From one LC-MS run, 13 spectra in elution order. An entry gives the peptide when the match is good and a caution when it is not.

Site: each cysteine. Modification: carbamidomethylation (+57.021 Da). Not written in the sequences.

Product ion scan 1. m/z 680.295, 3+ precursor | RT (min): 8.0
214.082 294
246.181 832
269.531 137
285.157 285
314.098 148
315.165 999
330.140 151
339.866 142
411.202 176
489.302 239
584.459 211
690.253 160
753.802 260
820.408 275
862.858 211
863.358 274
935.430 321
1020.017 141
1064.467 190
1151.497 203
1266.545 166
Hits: {"SGK[+42.0106]NSQEDSEDSEDKDVK": "leaning", "[+42.0106]-SGKNSQEDSEDSEDKDVK": "doubtful"}
Same sequence; the site is what is uncertain.
Source protein: Nuclear ubiquitous casein and cyclin-dependent kinase substrate 1 (NUCKS1, Q9H1E3); Protein positions: 50-67
Fragment ions for the first candidate:
m/z 246.181: y2
m/z 285.157: int. K[+42.0106]N
m/z 315.165: b3
m/z 330.140: int. NSQ
m/z 411.202: b4-H2O
m/z 489.302: y4
m/z 753.802: y13-NH3++
m/z 820.408: y7
m/z 862.858: y15++
m/z 863.358: y15++ isotope
m/z 935.430: y8
m/z 1064.467: y9
m/z 1151.497: y10
m/z 1266.545: y11

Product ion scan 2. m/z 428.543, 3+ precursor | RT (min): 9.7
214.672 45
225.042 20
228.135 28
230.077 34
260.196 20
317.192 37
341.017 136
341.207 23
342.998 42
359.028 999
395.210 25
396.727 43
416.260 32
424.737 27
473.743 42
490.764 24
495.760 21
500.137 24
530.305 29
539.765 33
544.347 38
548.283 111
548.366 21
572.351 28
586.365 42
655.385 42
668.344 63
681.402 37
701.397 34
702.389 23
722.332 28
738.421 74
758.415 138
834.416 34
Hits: {"GMDNQGHK[+42.0106]NLK": "confident"}
Theoretical neutral mass: 1282.6088 Da; Cleavages seen: 6 of 10; Source protein: Transcriptional regulator ATRX (ATRX, P46100); Protein positions: 859-869
Fragment ions:
m/z 260.196: y2
m/z 341.207: y5++
m/z 490.764: y8++
m/z 539.765: y9-NH3++
m/z 544.347: y4
m/z 548.283: y9++
m/z 681.402: y5
m/z 738.421: y6

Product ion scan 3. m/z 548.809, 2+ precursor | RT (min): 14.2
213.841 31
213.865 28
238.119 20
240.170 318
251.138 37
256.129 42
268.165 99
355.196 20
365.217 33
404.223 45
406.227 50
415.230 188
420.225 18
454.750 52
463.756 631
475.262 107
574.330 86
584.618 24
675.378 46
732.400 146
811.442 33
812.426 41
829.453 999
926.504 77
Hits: {"K[+42.0106]PPGTVAGTAR": "fairly confident", "[+42.0106]-KPPGTVAGTAR": "doubtful"}
Same sequence; the site is what is uncertain.
Theoretical neutral mass: 1095.6037 Da; Cleavages seen: 7 of 10; Source protein: Menin (MEN1, O00255); Protein positions: 517-527
Fragment ions for the first candidate:
m/z 238.119: int. PGT-H2O
m/z 240.170: a2
m/z 251.138: b2-NH3
m/z 256.129: int. PGT
m/z 268.165: b2
m/z 355.196: int. PGTV
m/z 365.217: b3
m/z 404.223: y4
m/z 406.227: y9-H2O++
m/z 415.230: y9++
m/z 454.750: y10-H2O++
m/z 463.756: y10++
m/z 475.262: y5
m/z 574.330: y6
m/z 675.378: y7
m/z 732.400: y8
m/z 811.442: y9-H2O
m/z 812.426: y9-NH3
m/z 829.453: y9
m/z 926.504: y10

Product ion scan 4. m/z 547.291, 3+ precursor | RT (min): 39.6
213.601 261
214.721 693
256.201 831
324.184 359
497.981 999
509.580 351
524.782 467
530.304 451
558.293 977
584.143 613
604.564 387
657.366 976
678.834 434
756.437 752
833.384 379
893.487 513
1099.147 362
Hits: {"K[+42.0106]LDYGQHVVAGTPGR": "fairly confident"}
Theoretical neutral mass: 1638.8478 Da; Cleavages seen: 5 of 14; Source protein: Eukaryotic initiation factor 4A-III (EIF4A3, P38919); Protein positions: 152-166
Fragment ions:
m/z 256.201: a2
m/z 558.293: y6
m/z 657.366: y7
m/z 678.834: y13++
m/z 756.437: y8
m/z 893.487: y9

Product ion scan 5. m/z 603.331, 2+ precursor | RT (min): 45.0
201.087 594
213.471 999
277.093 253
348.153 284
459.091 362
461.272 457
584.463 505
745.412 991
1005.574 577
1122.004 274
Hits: {"AEFLNK[+42.0106]SVQK": "fairly confident"}
Theoretical neutral mass: 1204.6452 Da; Cleavages seen: 4 of 9; Source protein: Caldesmon (CALD1, Q05682); Protein positions: 650-659
Fragment ions:
m/z 201.087: b2
m/z 348.153: b3
m/z 461.272: y4
m/z 745.412: y6
m/z 1005.574: y8

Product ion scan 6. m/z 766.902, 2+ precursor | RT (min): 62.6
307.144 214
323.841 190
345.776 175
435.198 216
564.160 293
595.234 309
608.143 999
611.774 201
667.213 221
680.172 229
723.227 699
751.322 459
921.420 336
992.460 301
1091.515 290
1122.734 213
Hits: {"LGVATVAK[+42.0106]GVCGACK": "confident"}
Theoretical neutral mass: 1531.7851 Da; Cleavages seen: 7 of 14; Source protein: Paxillin (PXN, P49023); Protein positions: 348-362
Fragment ions:
m/z 307.144: y2
m/z 435.198: y4
m/z 595.234: y5
m/z 751.322: y7
m/z 921.420: y8
m/z 992.460: y9
m/z 1091.515: y10

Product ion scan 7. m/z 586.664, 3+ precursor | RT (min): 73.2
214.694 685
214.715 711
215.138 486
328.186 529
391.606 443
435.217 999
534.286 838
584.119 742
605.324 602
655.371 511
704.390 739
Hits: {"SQGK[+42.0106]VLQATVVAVGSGSK": "fairly confident"}
Theoretical neutral mass: 1756.9683 Da; Cleavages seen: 5 of 17; Source protein: 10 kDa heat shock protein, mitochondrial (HSPE1, P61604); Protein positions: 37-54
Fragment ions:
m/z 328.186: b6++
m/z 435.217: y5
m/z 534.286: y6
m/z 605.324: y7
m/z 655.371: b6
m/z 704.390: y8

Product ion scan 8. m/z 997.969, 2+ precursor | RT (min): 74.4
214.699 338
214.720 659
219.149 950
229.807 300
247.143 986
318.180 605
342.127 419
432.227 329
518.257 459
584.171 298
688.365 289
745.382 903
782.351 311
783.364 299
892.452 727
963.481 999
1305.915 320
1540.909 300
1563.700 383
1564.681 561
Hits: {"VFANPEDCVAFGK[+42.0106]GENAK": "fairly confident"}
Theoretical neutral mass: 1993.9204 Da; Cleavages seen: 8 of 17; Source protein: Microsomal glutathione S-transferase 1 (MGST1, P10620); Protein positions: 43-60
Fragment ions:
m/z 219.149: a2
m/z 247.143: b2
m/z 318.180: b3
m/z 342.127: int. PED
m/z 432.227: b4
m/z 518.257: y5
m/z 688.365: y6
m/z 745.382: y7
m/z 782.351: y14++
m/z 892.452: y8
m/z 963.481: y9
m/z 1563.700: y14

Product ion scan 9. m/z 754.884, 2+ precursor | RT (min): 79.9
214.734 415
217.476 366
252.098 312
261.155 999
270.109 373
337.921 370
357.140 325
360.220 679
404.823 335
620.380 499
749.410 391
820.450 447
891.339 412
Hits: {"[+42.0106]-ASSSGSK[+42.0106]AEFIVGGK": "fairly confident"}
Theoretical neutral mass: 1507.7518 Da; Cleavages seen: 5 of 14; Source protein: Casein kinase I isoform alpha (CSNK1A1, P48729); Protein positions: 2-16
Fragment ions:
m/z 261.155: y3
m/z 270.109: b3-H2O
m/z 357.140: b4-H2O
m/z 360.220: y4
m/z 620.380: y6
m/z 749.410: y7
m/z 820.450: y8

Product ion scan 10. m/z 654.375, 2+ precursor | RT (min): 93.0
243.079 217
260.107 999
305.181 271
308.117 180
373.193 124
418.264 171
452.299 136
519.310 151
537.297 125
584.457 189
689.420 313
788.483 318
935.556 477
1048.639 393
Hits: {"MQIFVK[+42.0106]TLTGK": "confident"}
Theoretical neutral mass: 1306.7319 Da; Cleavages seen: 7 of 10
Fragment ions:
m/z 243.079: b2-NH3
m/z 260.107: b2
m/z 305.181: y3
m/z 373.193: b3
m/z 418.264: y4
m/z 519.310: y5
m/z 689.420: y6
m/z 788.483: y7
m/z 935.556: y8
m/z 1048.639: y9

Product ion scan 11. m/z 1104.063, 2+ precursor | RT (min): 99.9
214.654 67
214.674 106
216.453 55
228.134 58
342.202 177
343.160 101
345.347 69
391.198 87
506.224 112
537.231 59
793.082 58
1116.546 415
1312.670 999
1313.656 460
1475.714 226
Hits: {"IIDINYYPVPEACLSNK[+42.0106]R": "tentative"}
Fragment ions:
m/z 228.134: int. IN
m/z 342.202: b3
m/z 343.160: int. DIN
m/z 391.198: int. INY
m/z 506.224: int. DINY
m/z 1116.546: y9
m/z 1312.670: y11
m/z 1475.714: y12

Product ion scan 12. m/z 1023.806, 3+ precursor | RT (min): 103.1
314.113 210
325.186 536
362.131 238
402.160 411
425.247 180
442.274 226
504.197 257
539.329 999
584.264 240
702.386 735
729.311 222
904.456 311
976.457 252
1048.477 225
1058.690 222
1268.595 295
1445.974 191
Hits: {"SGDAAIVDM[+15.9949]VPGK[+42.0106]PM[+15.9949]CVESFSDYPPLGR": "tentative"}
Fragment ions:
m/z 325.186: int. PGK[+42.0106]
m/z 402.160: b5
m/z 425.247: y4-NH3
m/z 442.274: y4
m/z 539.329: y5
m/z 702.386: y6
m/z 904.456: y8

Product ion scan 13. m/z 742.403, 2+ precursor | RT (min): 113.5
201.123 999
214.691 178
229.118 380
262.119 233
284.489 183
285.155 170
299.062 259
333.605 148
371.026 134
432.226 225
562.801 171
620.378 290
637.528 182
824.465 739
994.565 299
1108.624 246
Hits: {"DIFNK[+42.0106]GFGFGLVK": "fairly confident"}
Theoretical neutral mass: 1482.7871 Da; Cleavages seen: 5 of 12; Source protein: Non-selective voltage-gated ion channel VDAC2 (VDAC2, P45880); Protein positions: 27-39
Fragment ions:
m/z 201.123: a2
m/z 229.118: b2
m/z 262.119: int. FN
m/z 285.155: int. NK[+42.0106]
m/z 432.226: int. FNK[+42.0106]
m/z 620.378: y6
m/z 824.465: y8
m/z 994.565: y9
m/z 1108.624: y10

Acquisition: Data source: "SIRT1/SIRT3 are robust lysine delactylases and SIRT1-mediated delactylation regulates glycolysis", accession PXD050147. The sample was taken from Homo sapiens. The sample: strain: HepG2; material: cells; health: hepatoblastoma; genotype: wild type; extract: lysine acetylation peptide enrichment (pan anti-Kac). Protease: trypsin. Spectra from Q Exactive HF, fragmentation method HCD.